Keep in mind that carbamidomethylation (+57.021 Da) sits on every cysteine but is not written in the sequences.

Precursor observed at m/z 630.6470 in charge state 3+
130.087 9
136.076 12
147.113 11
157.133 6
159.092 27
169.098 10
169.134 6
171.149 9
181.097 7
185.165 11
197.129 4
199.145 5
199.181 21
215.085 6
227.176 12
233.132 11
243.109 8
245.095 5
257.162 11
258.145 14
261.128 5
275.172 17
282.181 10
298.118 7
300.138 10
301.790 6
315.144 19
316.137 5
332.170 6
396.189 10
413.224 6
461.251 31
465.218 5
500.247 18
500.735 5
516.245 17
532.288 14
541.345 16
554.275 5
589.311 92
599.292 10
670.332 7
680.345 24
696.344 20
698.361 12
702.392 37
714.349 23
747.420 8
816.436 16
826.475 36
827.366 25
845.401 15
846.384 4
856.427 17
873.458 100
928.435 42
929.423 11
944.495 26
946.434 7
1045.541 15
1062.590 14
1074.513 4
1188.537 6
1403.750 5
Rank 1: M(+15.99)PALSPTMTAGNIGAWQK
Estimated confidence: 0.90
Could also be: MPALSPTM(+15.99)TAGNIGAWQK (confidence 0.10)
Modified residues: oxidation on M1
Calculated monoisotopic mass: 1888.9175 Da
Precursor error: +0.9 ppm
Bond coverage: 14 of 17
Source protein: Acetyltransferase component of pyruvate dehydrogenase complex (SMACR_09047, A0A8S8ZK53)
Precursor neutral mass: 1888.919 Da
Explained peaks, assuming the first: 130.09: y1-NH3, 147.11: y1, 159.09: immonium W, 169.10: int(PA), 181.10: b2-CH4SO, 243.11: int(AGN), 245.10: b2, 257.16: y2-H2O, 258.15: y2-NH3, 275.17: y2, 282.18: int(PAL), 298.12: b3-H2O, 315.14: int(WQ), 316.14: b3, 461.25: y3, 516.25: b5, 532.29: y4, 589.31: y5, 696.34: b7-H2O, 702.39: y6, 714.35: b7, 816.44: y7, 845.40: b8, 856.43: y8-NH3, 873.46: y8, 928.44: b9-H2O, 944.50: y9, 946.43: b9, 1045.54: y10, 1188.54: b12

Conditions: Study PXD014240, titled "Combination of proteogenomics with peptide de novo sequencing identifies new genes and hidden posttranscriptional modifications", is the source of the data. Biological source: Sordaria macrospora. Digestion of the proteins employed trypsin.